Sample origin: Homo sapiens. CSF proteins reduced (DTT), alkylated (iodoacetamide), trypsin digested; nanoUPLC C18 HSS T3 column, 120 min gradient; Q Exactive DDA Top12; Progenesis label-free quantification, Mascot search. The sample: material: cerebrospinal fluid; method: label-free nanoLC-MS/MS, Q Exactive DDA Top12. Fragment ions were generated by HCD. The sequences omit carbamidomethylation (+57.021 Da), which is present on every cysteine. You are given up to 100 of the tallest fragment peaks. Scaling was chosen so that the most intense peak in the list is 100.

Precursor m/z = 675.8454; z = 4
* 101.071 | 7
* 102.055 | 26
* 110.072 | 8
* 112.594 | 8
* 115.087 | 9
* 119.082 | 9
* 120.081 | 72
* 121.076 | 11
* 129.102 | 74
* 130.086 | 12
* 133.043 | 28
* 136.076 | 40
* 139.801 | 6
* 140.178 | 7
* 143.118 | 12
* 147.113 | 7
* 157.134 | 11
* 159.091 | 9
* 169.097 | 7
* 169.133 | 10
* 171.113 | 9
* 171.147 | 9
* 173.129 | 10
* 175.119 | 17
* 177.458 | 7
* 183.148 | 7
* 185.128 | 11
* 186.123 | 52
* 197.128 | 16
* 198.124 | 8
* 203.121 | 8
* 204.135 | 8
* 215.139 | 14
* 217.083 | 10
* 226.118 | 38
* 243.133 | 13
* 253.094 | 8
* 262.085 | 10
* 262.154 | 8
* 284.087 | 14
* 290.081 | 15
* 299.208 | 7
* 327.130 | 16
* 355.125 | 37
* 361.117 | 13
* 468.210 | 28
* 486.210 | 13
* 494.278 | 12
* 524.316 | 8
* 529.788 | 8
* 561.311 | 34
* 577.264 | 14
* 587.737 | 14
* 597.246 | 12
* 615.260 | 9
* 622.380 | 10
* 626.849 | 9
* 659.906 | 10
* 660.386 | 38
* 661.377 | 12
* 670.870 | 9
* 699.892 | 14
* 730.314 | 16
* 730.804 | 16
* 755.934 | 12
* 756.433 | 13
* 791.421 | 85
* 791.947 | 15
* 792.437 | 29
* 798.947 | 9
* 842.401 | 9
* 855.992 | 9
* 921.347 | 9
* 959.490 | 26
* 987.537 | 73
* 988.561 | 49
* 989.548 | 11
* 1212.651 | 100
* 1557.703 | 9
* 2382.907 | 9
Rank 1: EGDALELTCEAIGKPQPVMVTWVR selected as M+1 [high]
Formula: C118H191N31O37S2 | Explained intensity: 40% | Cleavages seen: 10 of 23 | From protein: Cell adhesion molecule 1 (CADM1, Q9BY67) | Position in protein: 259-282 | Neutral mass: 2699.352 Da (M+1 peak) | Residues the ladder does not order: E1-L5, L7-A11, I12-G13, P15-Q16, P17-V18, T21-V23
Ions assigned: 1212.65 (y10), 791.42 (y6), 987.54 (y8), 660.39 (y5), 355.13 (b4-H2O), 561.31 (y4), 133.04 (immonium C(cam)), 468.21 (b5-H2O), 102.06 (a1), 175.12 (y1), 284.09 (b3-H2O), 361.12 (int(CEA)), 756.43 (y13(2+) 13C), 486.21 (b5), 755.93 (y13(2+)), 494.28 (y8(2+)), 597.25 (b6-H2O), 615.26 (b6), 670.87 (y11(2+)), 159.09 (immonium W), 101.07 (immonium Q), 299.21 (int(IGK))